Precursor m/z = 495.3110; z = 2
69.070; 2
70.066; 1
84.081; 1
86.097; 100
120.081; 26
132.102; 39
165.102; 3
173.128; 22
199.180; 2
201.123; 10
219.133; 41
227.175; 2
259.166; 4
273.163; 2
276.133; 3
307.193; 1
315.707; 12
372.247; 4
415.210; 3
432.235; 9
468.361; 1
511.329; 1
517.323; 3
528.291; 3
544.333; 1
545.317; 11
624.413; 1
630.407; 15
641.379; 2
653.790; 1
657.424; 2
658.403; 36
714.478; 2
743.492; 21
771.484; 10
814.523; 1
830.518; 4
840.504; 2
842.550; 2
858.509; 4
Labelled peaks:
86.097,Imm-L/I
219.133,y2
132.102,y1
658.403,b5
120.081,Imm-F
743.492,a6
630.407,a5
545.317,b4
771.484,b6
201.123,y2-H2O
432.235,b3
858.509,b7
830.518,a7
517.323,a4
415.210,b3-NH3
528.291,b4-NH3
276.133,b2
840.504,b7-H2O
714.478,y6
199.180,int. LL-CO
273.163,b4++
227.175,int. LL
641.379,b5-NH3
842.550,y7
Putative peptide: FQRLLISL
Estimated probability: 0.99
Competing matches: none found
Mods: none
Molecular formula: C47H80N12O11
Calculated monoisotopic mass: 988.6070 Da
Mass error: +0.5 ppm
Share of listed intensity explained: 85%
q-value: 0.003
Source protein: Annexin A11 (ANXA11, P50995)
Location: 334-341
Organism: Homo sapiens
Observed mass: 988.607 Da
Residues the ladder does not order: none

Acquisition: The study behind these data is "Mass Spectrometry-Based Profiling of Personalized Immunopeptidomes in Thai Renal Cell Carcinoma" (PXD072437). Sample from Homo sapiens. The sample: material: kidney tumour tissue; clinical group: renal cell carcinoma; extract: HLA class I immunopeptides (W6/32 immunoprecipitation); fraction: 8. A protease was not used on the sample before the peptides were measured. Instrument = Q Exactive HF.